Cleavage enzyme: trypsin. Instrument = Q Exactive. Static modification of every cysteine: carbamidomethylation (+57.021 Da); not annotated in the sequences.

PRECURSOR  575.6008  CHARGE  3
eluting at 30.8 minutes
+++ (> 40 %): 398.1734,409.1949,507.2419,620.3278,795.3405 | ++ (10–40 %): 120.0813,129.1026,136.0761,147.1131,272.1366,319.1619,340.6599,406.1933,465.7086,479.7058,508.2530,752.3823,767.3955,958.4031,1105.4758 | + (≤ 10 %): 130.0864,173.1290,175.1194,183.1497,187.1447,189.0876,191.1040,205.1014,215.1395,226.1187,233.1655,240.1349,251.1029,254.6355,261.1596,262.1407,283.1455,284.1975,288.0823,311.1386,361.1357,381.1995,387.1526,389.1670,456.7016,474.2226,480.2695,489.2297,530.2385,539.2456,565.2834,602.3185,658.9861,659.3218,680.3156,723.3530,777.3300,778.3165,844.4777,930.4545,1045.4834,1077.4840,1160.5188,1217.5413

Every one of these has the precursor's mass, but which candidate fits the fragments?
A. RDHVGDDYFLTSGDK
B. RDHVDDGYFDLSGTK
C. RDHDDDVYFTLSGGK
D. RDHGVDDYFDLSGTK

Answer A: RDHVGDDYFLTSGDK.

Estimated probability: 99%
Interpreted peaks: 120.0813 = imm. F; 129.1026 = y1-H2O; 130.0864 = y1-NH3; 136.0761 = imm. Y; 147.1131 = y1; 187.1447 = int LT-CO; 189.0876 = int TS; 205.1014 = b3 2+; 215.1395 = int LT; 233.1655 = int FL-CO; 254.6355 = b4 2+; 261.1596 = int FL; 262.1407 = y2; 272.1366 = b2; 283.1455 = b5 2+; 288.0823 = int GDD; 311.1386 = int YF; 319.1619 = y3; 340.6599 = b6 2+; 361.1357 = int TSGD; 381.1995 = a3; 387.1526 = int VGDD; 389.1670 = y4-NH3; 398.1734 = b7 2+; 406.1933 = y4; 409.1949 = b3; 479.7058 = b8 2+; 489.2297 = y5-H2O; 507.2419 = y5; 565.2834 = b5; 602.3185 = y6-H2O; 620.3278 = y6; 680.3156 = b6; 767.3955 = y7; 777.3300 = b7-H2O; 778.3165 = b7-NH3; 795.3405 = b7; 930.4545 = y8; 958.4031 = b8; 1045.4834 = y9; 1077.4840 = a9; 1105.4758 = b9; 1160.5188 = y10; 1217.5413 = y11